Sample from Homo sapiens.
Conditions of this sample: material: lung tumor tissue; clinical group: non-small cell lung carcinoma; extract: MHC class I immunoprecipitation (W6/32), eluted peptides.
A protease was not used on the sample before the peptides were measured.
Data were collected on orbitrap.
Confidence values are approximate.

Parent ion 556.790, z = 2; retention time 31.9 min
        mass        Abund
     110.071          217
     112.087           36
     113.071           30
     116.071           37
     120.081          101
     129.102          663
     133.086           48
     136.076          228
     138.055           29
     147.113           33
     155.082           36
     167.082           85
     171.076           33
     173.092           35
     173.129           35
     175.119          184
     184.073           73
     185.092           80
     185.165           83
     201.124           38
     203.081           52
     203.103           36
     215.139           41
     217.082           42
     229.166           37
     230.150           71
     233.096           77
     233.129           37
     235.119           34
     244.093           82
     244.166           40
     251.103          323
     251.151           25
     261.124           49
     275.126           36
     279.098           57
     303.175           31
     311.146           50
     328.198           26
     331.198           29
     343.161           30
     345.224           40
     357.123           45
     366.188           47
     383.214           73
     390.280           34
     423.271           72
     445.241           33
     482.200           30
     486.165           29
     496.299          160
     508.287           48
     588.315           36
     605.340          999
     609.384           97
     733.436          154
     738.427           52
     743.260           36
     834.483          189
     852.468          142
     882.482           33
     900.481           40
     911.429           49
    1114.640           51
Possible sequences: {"DYTKPYLGR": "99%"}
Modified residues: none; Formula: C51H77N13O15; Calculated mass: 1111.5662 Da; Intensity explained: 41%; Bonds covered: 6 of 8; Protein's organism: Homo sapiens; Neutral mass: 1111.565 Da
Identified fragments: {"imm(R-NH3)": 112.087, "imm(Y)": 136.076, "y1": 175.119, "a2": 251.103, "b2": 279.098, "y5²⁺": 303.175, "y3-NH3": 328.198, "y3": 345.224, "y4": 508.287, "y5-NH3": 588.315, "y5": 605.340, "y6": 733.436, "y7": 834.483}